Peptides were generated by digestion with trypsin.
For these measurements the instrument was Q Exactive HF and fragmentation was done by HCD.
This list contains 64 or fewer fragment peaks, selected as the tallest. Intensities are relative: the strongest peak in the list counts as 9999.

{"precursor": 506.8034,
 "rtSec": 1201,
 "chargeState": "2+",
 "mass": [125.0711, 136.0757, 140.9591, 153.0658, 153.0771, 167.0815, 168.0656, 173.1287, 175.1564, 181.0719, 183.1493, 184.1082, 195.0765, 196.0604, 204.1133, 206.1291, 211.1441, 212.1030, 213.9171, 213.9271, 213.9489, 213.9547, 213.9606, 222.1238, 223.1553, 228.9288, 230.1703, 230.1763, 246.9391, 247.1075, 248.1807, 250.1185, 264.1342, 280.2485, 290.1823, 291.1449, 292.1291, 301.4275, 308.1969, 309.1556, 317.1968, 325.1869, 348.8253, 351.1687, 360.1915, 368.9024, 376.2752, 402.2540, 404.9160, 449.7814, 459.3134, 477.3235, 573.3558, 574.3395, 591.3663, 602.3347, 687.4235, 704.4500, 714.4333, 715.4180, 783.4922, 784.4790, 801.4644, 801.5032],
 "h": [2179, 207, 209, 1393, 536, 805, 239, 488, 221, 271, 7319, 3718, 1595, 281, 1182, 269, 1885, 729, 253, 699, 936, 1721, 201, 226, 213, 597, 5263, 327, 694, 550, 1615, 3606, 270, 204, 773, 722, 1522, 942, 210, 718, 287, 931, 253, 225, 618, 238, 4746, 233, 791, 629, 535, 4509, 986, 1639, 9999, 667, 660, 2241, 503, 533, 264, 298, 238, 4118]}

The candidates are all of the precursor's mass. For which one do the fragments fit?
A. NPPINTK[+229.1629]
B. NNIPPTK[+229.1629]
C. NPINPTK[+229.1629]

Option: A; peptide: NPPINTK[+229.1629]. Ion matches (b and y): 8 for A, 3 for B and 6 for C.

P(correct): 0.99
Peak identities: {"183.1493": "internal PI-CO", "184.1082": "a2", "195.0765": "b2-NH3", "211.1441": "internal PI", "212.1030": "b2", "230.1703": "cleaved tag", "291.1449": "b3-H2O", "292.1291": "b3-NH3", "308.1969": "internal PPI", "309.1556": "b3", "325.1869": "internal PIN", "376.2752": "y1", "449.7814": "y6²⁺", "459.3134": "y2-H2O", "477.3235": "y2", "573.3558": "y3-H2O", "574.3395": "y3-NH3", "591.3663": "y3", "687.4235": "y4-NH3", "704.4500": "y4", "783.4922": "y5-H2O", "784.4790": "y5-NH3", "801.5032": "y5"}